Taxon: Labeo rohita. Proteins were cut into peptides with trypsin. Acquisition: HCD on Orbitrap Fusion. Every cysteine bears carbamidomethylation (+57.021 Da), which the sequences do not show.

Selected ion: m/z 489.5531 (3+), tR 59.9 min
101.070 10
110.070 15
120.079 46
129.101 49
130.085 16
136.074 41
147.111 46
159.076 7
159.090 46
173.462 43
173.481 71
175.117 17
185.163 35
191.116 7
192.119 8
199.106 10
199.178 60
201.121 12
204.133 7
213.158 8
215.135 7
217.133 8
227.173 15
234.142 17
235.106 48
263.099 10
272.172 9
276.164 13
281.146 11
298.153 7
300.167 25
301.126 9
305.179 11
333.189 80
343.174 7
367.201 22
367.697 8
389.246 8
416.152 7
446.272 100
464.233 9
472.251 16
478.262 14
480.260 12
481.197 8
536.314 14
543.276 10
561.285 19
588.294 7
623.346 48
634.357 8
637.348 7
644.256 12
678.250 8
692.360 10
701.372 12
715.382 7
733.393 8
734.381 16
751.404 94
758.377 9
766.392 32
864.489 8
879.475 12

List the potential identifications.
DFYHDLDPTESK (prob. 0.99)

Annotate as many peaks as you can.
[(110.070, "imm. H"), (120.079, "imm. F"), (129.101, "y1-H2O"), (130.085, "y1-NH3"), (136.074, "imm. Y"), (147.111, "y1"), (234.142, "y2"), (235.106, "a2"), (263.099, "b2"), (281.146, "y5 2+"), (416.152, "int YHD"), (464.233, "y4"), (481.197, "int HDLD"), (543.276, "y5-H2O"), (561.285, "y5"), (678.250, "b5")]

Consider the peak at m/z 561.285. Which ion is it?
m/z 561.285 represents y5, namely the last 5 residues (PTESK), charge 1+.

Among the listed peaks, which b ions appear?
b2 and b5.

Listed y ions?
y1, y2, y4 and y5.